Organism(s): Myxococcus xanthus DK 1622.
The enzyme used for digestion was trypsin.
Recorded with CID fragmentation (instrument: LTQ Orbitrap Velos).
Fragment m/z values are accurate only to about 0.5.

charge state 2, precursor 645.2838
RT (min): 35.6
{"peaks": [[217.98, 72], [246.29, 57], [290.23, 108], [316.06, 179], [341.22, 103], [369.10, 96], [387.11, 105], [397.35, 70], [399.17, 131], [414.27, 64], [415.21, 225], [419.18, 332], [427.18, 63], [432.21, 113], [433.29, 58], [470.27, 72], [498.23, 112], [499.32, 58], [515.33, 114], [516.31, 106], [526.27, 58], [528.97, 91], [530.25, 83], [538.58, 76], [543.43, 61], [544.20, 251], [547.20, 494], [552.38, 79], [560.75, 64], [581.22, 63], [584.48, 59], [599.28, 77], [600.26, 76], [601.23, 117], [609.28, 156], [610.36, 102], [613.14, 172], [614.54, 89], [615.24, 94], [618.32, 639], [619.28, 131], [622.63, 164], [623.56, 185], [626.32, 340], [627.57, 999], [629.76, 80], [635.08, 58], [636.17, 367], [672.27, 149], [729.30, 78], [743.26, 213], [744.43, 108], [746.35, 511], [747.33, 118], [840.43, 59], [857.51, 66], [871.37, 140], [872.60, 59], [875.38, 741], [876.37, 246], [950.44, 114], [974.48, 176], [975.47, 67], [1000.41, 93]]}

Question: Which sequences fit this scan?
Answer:
- ADEVEQAQEDR [confident, 99%]

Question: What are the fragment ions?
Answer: y2 at 290.23 | b3 at 316.06 | a4 at 387.11 | b4 at 415.21 | y3 at 419.18 | b5-H2O at 526.27 | y4-NH3 at 530.25 | b5 at 544.20 | y4 at 547.20 | y9++ at 552.38 | y5 at 618.32 | y5 M+1 at 619.28 | precursor-H2O++ at 636.17 | b6 at 672.27 | y6-NH3 at 729.30 | b7 at 743.26 | b7 M+1 at 744.43 | y6 at 746.35 | y6 M+1 at 747.33 | y7-H2O at 857.51 | b8 at 871.37 | y7 at 875.38 | y7 M+1 at 876.37 | y8 at 974.48 | y8 M+1 at 975.47 | b9 at 1000.41

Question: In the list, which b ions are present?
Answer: b3, b4, b5, b6, b7, b8 and b9.

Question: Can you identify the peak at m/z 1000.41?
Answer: The peak at m/z 1000.41 is b9: the first 9 residues (ADEVEQAQE), charge 1+.